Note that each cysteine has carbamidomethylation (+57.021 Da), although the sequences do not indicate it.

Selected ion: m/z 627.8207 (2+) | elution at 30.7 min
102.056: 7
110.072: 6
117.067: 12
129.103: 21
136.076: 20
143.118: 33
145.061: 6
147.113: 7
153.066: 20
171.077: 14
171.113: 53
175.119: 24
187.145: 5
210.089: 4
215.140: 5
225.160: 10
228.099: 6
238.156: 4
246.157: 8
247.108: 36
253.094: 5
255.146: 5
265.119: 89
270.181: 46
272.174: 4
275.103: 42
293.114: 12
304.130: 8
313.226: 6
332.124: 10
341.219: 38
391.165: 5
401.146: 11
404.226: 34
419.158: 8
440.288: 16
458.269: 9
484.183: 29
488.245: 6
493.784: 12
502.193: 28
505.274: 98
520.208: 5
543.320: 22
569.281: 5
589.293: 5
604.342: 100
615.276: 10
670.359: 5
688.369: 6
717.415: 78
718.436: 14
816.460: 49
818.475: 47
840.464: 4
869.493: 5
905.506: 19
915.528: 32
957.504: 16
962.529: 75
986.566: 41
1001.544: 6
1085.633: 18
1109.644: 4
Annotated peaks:
mz,ion
175.119,y1 +R
246.157,y2 +A
404.226,y4 +GT
505.274,y5 +T
604.342,y6 +V
818.475,y8 +TL
905.506,y9 +S
962.529,y10 +G
293.114,b2 +EY
488.245,y5-NH3
275.103,b2-H2O
332.124,b3-H2O
419.158,b4-H2O
520.208,b5-H2O
102.056,a1
265.119,a2
117.067,internal GS-CO
145.061,internal GS
187.145,internal TL-CO
215.140,internal TL
136.076,immonium Y
Sequence: EYGSTLVTGTAR
Match probability: 99%
Modifications: none
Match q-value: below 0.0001
Protein: Propionyl-CoA carboxylase beta chain (accD, Q0RL03)
Likely interfering peptide: AVVAVVGERLDK, 2+, precursor 628.37. Ions: y1 147.113, b2 171.113, b3 270.181, b4 341.219, b5 440.288, y7 816.460, y8 915.528, y9 986.566, y10 1085.633

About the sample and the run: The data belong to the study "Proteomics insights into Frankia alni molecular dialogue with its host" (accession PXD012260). Taxonomy: Frankia alni ACN14a. Conditions of this sample: strain: ACN14a. The peptides come from proteins digested with trypsin. Instrument of acquisition: Q Exactive.